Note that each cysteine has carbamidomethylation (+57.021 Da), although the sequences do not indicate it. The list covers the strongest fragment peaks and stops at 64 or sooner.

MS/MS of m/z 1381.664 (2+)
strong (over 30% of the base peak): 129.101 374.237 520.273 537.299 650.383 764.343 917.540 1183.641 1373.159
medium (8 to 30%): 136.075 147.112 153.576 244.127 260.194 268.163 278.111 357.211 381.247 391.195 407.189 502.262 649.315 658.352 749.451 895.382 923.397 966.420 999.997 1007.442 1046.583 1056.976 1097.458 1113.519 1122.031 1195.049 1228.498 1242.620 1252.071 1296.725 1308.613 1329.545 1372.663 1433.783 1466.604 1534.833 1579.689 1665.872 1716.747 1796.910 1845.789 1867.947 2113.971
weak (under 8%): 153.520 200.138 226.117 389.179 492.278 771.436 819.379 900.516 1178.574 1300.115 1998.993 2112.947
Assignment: YDKIEDMAMMTHLHEPAVLYNLK
Assignment confidence: 0.99
Also possible: none found
Mods: none; Molecular formula: C123H192N30O36S3; Theoretical neutral mass: 2761.3278 Da; Share of listed intensity explained: 95%; Cleavages seen: 20 of 22
Peak labels: 129.101 (y1-H2O), 136.075 (Imm-Y), 147.112 (y1), 244.127 (int. DK), 260.194 (y2), 268.163 (int. PAV), 278.111 (int. YN), 357.211 (y3-NH3), 374.237 (y3), 381.247 (int. PAVL), 389.179 (b3-H2O), 391.195 (int. LYN), 407.189 (b3), 492.278 (a4), 502.262 (b4-H2O), 520.273 (b4), 537.299 (y4), 649.315 (b5), 650.383 (y5), 658.352 (int. PAVLYN), 749.451 (y6), 764.343 (b6), 895.382 (b7), 900.516 (y8-NH3), 917.540 (y8), 923.397 (b15²⁺), 966.420 (b8), 999.997 (y17²⁺), 1007.442 (b17²⁺), 1046.583 (y9), 1056.976 (b18²⁺), 1097.458 (b9), 1113.519 (b19²⁺), 1122.031 (y19²⁺), 1178.574 (y20²⁺), 1183.641 (y10), 1195.049 (b20²⁺), 1228.498 (b10), 1242.620 (y21²⁺), 1252.071 (b21²⁺), 1296.725 (y11), 1308.613 (b22²⁺), 1329.545 (b11), 1372.663 (precursor-H2O²⁺), 1373.159 (precursor-NH3²⁺), 1433.783 (y12), 1466.604 (b12), 1534.833 (y13), 1579.689 (b13), 1665.872 (y14), 1716.747 (b14), 1796.910 (y15), 1845.789 (b15), 1867.947 (y16), 1998.993 (y17), 2112.947 (b18)

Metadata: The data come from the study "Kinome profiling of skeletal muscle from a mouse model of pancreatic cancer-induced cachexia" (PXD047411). The sample originates from Mus musculus. Recorded for this sample: strain: C57BL/6J; material: quadriceps muscle; extract: multiplexed kinase inhibitor bead enrichment. The proteins underwent trypsin digestion. Setup: Q Exactive HF, HCD.